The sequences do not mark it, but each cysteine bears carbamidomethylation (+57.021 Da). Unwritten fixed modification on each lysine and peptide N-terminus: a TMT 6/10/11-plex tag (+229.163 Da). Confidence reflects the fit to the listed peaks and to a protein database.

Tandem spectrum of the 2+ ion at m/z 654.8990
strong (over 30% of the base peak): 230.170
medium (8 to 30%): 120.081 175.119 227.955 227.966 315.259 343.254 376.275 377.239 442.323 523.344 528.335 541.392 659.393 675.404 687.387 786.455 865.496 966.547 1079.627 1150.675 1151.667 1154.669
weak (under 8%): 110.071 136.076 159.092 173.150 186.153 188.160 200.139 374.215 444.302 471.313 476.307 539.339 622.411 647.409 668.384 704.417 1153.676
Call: LTGGEVFK
Estimated confidence: 98%
Runners-up: none in contention
Modifications: only the fixed ones; Chemical formula: C55[13C]8H103N11[15N]2O16; Monoisotopic mass: 1307.7855 Da; Precursor mass error: -1.6 ppm; Cleavages seen: 5 of 7; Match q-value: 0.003; Species: Drosophila melanogaster; Stretches of unproven order: G3-E5
Identified fragments: 120.081 -> imm(F); 230.170 -> tag ion; 315.259 -> a1; 343.254 -> b1; 376.275 -> y1; 444.302 -> b2; 523.344 -> y2; 622.411 -> y3; 659.393 -> a5; 687.387 -> b5; 786.455 -> b6; 865.496 -> y6; 966.547 -> y7

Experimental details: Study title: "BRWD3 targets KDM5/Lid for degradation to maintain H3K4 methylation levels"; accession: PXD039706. The sample was sourced from Drosophila melanogaster. Sample conditions: material: embryos; time: 18-24 h after egg laying; extract: anti-HA immunoprecipitation; mixed conditions: BRWD3-HA IP and Oregon-R control IP, 3 replicates each. The protease here was trypsin. Measured on Orbitrap Fusion (HCD).